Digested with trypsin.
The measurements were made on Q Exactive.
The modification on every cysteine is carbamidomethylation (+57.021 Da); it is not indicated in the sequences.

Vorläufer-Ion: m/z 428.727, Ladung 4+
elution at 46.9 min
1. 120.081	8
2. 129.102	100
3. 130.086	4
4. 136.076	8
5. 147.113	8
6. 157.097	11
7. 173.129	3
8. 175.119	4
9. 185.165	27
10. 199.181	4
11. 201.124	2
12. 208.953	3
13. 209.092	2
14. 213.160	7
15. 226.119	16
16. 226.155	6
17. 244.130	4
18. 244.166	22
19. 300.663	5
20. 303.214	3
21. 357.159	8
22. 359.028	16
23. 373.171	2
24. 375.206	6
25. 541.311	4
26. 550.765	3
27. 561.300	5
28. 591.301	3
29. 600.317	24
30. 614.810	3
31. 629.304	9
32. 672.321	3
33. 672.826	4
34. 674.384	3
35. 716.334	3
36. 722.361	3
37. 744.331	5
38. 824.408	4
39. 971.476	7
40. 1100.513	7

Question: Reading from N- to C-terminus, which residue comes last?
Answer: It is lysine (K).

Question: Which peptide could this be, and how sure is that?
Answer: GVIVDKEFSHPQMPK - confident

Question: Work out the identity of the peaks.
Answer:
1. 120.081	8 imm F
2. 129.102	100 a2
3. 130.086	4 y1-NH3
4. 136.076	8 ?
5. 147.113	8 y1
6. 157.097	11 b2
7. 173.129	3 ?
8. 175.119	4 ?
9. 185.165	27 internal-VI-CO
10. 199.181	4 ?
11. 201.124	2 ?
12. 208.953	3 ?
13. 209.092	2 ?
14. 213.160	7 internal-VI
15. 226.119	16 internal-PQ
16. 226.155	6 y2-H2O
17. 244.130	4 internal-DK
18. 244.166	22 y2
19. 300.663	5 y5^2+
20. 303.214	3 ?
21. 357.159	8 internal-PQM
22. 359.028	16 ?
23. 373.171	2 internal-DKE
24. 375.206	6 y3
25. 541.311	4 ?
26. 550.765	3 y9^2+
27. 561.300	5 ?
28. 591.301	3 ?
29. 600.317	24 y5
30. 614.810	3 y10^2+
31. 629.304	9 ?
32. 672.321	3 y11^2+
33. 672.826	4 y11^2+ isotope
34. 674.384	3 ?
35. 716.334	3 ?
36. 722.361	3 ?
37. 744.331	5 ?
38. 824.408	4 y7
39. 971.476	7 y8
40. 1100.513	7 y9

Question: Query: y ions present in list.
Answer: y1, y2, y3, y5, y7, y8, y9, y10 and y11.

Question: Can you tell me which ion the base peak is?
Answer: Ion: a2. m/z: 129.102. Corresponds to the first 2 residues (GV), charge 1+, minus CO.